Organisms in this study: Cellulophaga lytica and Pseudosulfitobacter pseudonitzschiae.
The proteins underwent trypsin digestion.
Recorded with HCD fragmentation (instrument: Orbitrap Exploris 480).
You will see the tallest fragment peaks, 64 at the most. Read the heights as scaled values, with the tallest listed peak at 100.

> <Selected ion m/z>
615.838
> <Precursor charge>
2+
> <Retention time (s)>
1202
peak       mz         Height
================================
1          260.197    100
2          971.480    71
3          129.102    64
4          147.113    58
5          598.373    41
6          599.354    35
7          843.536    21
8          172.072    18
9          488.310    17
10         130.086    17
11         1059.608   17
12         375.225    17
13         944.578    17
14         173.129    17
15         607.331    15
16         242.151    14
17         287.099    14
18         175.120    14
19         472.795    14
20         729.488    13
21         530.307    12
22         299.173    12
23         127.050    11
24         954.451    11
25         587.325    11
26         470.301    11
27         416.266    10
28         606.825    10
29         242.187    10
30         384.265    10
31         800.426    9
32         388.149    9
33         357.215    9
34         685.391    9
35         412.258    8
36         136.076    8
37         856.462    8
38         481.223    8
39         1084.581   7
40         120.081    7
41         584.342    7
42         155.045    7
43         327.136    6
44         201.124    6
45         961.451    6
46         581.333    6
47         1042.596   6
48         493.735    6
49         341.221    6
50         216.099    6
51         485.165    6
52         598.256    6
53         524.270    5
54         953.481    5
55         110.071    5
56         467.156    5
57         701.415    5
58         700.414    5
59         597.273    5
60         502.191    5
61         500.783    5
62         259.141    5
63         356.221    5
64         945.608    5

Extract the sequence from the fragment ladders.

The uncharged mass of the precursor at m/z 615.838 (2+) is 1229.661 Da.

y series | from C-terminus | start H2O + H+ (19.018):
y1 147.113: +128.095 = K
y2 260.197: +113.084 = L/I
y3 375.225: +115.028 = D
y4 488.310: +113.085 = L/I
y6 729.488: +241.178 = a gap, perhaps K + L/I
y7 843.536: +114.048 = N
y8 944.578: +101.042 = T
y9 1059.608: +115.030 = D
The last y ion falls 171.06 short of MH+, which corresponds to a gap, perhaps G + N

b ions: N-terminus first, starting mass one proton (1.007):
b2 172.072: +171.065 = a gap, perhaps G + N
b3 287.099: +115.027 = D
b4 388.149: +101.050 = T
b5 502.191: +114.042 = N
b ion 856.462: +354.271 = a stretch of undetermined residues
b ion 971.480: +115.018 = D
Remaining mass between the last b ion and MH+ - H2O: 241.18 = a gap, perhaps K + L/I

Combined: [171.065 Da]DTN[241.178 Da]LDLK. These steps give only the mass of each gap. Leu and Ile weigh the same, so both are written L.

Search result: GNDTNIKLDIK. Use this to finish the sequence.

- GN: calculated 171.064, observed 171.065
- IK: calculated 241.179, observed 241.178
Peptide mass: 1229.662 Da (calculated).

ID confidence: confident
Annotated peaks: y1-H2O 129.102, y1-NH3 130.086, y1 147.113, b2-NH3 155.045, b2 172.072, internal TN 216.099, y2-H2O 242.187, y2 260.197, b3 287.099, y3-H2O 357.215, y3 375.225, b4 388.149, y4-H2O 470.301, y8++ 472.795, b5-NH3 485.165, y4 488.310, b5 502.191, y9++ 530.307, y10++ 587.325, b6-NH3 598.256, precursor-NH3++ 607.331, y6 729.488, y7 843.536, b8 856.462, y8 944.578, b9-H2O 953.481, b9-NH3 954.451, b9 971.480, y9 1059.608